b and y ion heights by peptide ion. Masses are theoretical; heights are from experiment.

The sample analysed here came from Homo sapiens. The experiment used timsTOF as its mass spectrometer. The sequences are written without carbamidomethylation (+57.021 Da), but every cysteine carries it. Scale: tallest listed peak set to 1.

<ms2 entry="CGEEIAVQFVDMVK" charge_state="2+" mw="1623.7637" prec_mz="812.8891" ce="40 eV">
<mzs>347.1020 377.2217 476.1446 492.2487 589.2286 591.3171 660.2657 738.3855 759.3342 866.4440 887.3928 965.5125 1034.4612 1036.5496 1133.5295 1149.6337 1278.6763</mzs>
<intensities>0.271 0.381 1.000 0.385 0.239 0.381 0.050 0.592 0.243 0.468 0.312 0.271 0.280 0.688 0.124 0.307 0.422</intensities>
<assignment>"b3" "y3" "b4" "y4" "b5" "y5" "b6" "y6" "b7" "y7" "b8" "y8" "b9" "y9" "b10" "y10" "y11"</assignment>
</ms2>

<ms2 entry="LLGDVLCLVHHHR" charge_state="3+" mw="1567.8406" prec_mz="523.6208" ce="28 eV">
<mzs>449.2368 479.7430 536.2851 585.8193 586.2957 643.3328 671.8435 685.3641 728.3855 798.4482 958.4788</mzs>
<intensities>0.837 1.000 0.539 0.695 0.489 0.447 0.794 0.347 0.369 0.688 0.362</intensities>
<assignment>"y3" "y7²⁺" "y8²⁺" "y9²⁺" "y4" "y10²⁺" "y11²⁺" "y5" "y12²⁺" "y6" "y7"</assignment>
</ms2>

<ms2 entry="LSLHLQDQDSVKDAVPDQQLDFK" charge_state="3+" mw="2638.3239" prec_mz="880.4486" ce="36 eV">
<mzs>294.1812 451.2664 692.4090 775.8941 778.4094 825.4283 990.4891 1050.5215 1089.5575 1095.0397 1275.6216 1479.7438</mzs>
<intensities>0.429 0.058 0.179 0.391 0.455 1.000 0.519 0.359 0.224 0.461 0.365 0.289</intensities>
<assignment>"y2" "b4" "b6" "b14²⁺" "y6" "b15²⁺" "y8" "b9" "y9" "y19²⁺" "y11" "b13"</assignment>
</ms2>

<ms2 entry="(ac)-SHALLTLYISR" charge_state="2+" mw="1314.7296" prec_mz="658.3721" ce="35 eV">
<mzs>267.1088 338.1459 375.2350 451.2299 538.2984 752.4301 865.5142 978.5983 1049.6354</mzs>
<intensities>0.400 1.000 0.721 0.500 0.271 0.436 0.322 0.428 0.407</intensities>
<assignment>"b2" "b3" "y3" "b4" "y4" "y6" "y7" "y8" "y9"</assignment>
</ms2>

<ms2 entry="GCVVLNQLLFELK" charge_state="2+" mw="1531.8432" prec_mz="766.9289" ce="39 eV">
<mzs>317.1278 389.2395 416.1962 536.3079 649.3920 762.4760 884.4658 890.5346 997.5499 1004.5775 1117.6616 1216.7300</mzs>
<intensities>0.583 0.583 0.323 1.000 0.698 0.906 0.406 1.000 0.115 0.562 0.729 0.302</intensities>
<assignment>"b3" "y3" "b4" "y4" "y5" "y6" "b8" "y7" "b9" "y8" "y9" "y10"</assignment>
</ms2>

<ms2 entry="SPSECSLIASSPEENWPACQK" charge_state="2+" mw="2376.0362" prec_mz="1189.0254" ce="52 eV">
<mzs>275.1714 603.2919 789.3712 874.3975 1032.4568 1032.4667 1503.6533</mzs>
<intensities>1.000 0.261 0.221 0.387 0.176 0.377 0.095</intensities>
<assignment>"y2" "y5" "y6" "b8" "y8" "b10" "y13"</assignment>
</ms2>

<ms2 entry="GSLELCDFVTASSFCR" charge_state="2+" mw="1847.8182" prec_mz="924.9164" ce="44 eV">
<mzs>258.1448 335.1496 387.1874 482.2180 500.2715 569.2501 656.2820 660.3021 727.3192 775.3291 828.3669 922.3975 927.4353 1021.4659 1074.5037 1122.5135 1189.5306 1193.5507 1280.5828 1349.5613 1462.6454</mzs>
<intensities>0.165 0.273 0.353 0.076 0.241 0.312 0.738 0.168 0.926 0.297 1.000 0.171 0.512 0.109 0.094 0.150 0.138 0.074 0.174 0.262 0.171</intensities>
<assignment>"b3" "y2" "b4" "y3" "b5" "y4" "y5" "b6" "y6" "b7" "y7" "b8" "y8" "b9" "y9" "b10" "y10" "b11" "b12" "y11" "y12"</assignment>
</ms2>

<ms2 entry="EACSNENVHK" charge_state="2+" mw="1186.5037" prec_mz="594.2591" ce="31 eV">
<mzs>284.1717 626.3256 691.2352 740.3686 805.2781 827.4006 987.4313</mzs>
<intensities>0.534 0.591 0.648 1.000 0.761 0.580 0.739</intensities>
<assignment>"y2" "y5" "b6" "y6" "b7" "y7" "y8"</assignment>
</ms2>

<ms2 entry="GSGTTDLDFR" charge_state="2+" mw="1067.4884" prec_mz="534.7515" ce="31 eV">
<mzs>303.1299 322.1874 404.1776 437.2143 550.2984 665.3253 766.3730 867.4207 894.3840 924.4421</mzs>
<intensities>0.556 1.000 0.545 0.406 0.861 0.460 0.701 0.053 0.396 0.332</intensities>
<assignment>"b4" "y2" "b5" "y3" "y4" "y5" "y6" "y7" "b9" "y8"</assignment>
</ms2>

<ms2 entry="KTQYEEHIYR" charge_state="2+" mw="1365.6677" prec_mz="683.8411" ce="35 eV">
<mzs>338.1823 451.2664 588.3253 717.3679 846.4105 1009.4738 1137.5323</mzs>
<intensities>0.566 0.419 0.690 1.000 0.070 0.310 0.349</intensities>
<assignment>"y2" "y3" "y4" "y5" "y6" "y7" "y8"</assignment>
</ms2>

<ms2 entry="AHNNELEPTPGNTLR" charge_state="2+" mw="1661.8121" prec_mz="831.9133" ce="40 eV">
<mzs>323.1462 437.1891 560.3151 566.2318 657.3679 679.3158 758.4155 808.3584 855.4683 984.5109 1006.4589 1097.5950 1340.6804 1454.7234</mzs>
<intensities>0.441 1.000 0.754 0.373 0.339 0.636 0.280 0.508 0.373 0.305 0.339 0.551 0.432 0.449</intensities>
<assignment>"b3" "b4" "y5" "b5" "y6" "b6" "y7" "b7" "y8" "y9" "b9" "y10" "y12" "y13"</assignment>
</ms2>

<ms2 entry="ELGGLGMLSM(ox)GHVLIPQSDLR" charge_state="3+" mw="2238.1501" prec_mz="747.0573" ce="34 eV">
<mzs>357.1768 358.1903 470.2609 527.2824 706.3572 715.3734 734.8824 771.4069 791.4245 811.4257 856.9448 885.4555 941.5414 941.9975 999.0190 1040.6099</mzs>
<intensities>0.507 0.547 1.000 0.687 0.553 0.567 0.673 0.433 0.487 0.440 0.953 0.606 0.333 0.527 0.727 0.293</intensities>
<assignment>"b4" "y6²⁺" "b5" "b6" "b14²⁺" "y6" "y13²⁺" "b8" "y14²⁺" "b16²⁺" "y15²⁺" "y16²⁺" "y8" "y17²⁺" "y19²⁺" "y9"</assignment>
</ms2>

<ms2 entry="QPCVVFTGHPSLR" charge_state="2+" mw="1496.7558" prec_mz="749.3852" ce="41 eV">
<mzs>609.3467 666.3682 767.4159 914.4843 1013.5527</mzs>
<intensities>0.705 1.000 0.543 0.286 0.333</intensities>
<assignment>"y5" "y6" "y7" "y8" "y9"</assignment>
</ms2>